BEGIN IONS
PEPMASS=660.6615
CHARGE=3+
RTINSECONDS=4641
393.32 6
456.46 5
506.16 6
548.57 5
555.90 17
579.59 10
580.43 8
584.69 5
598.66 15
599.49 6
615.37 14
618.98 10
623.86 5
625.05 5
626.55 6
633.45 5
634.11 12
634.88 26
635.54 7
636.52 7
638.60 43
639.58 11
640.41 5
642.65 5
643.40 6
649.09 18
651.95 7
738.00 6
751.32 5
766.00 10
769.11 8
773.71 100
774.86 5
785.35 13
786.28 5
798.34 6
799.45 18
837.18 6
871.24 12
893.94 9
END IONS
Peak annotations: 751.32 is y6 | 579.59 is b10^2 | 615.37 is b11^2 +A
Matches:
1. [+57.0215]-VADIEQQAVFAVFDENK [30%]
Observed mass: 1978.963 Da

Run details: The digesting enzyme was trypsin. Ion dissociation was performed by CID. Expect fragment mass errors of up to 0.5 m/z.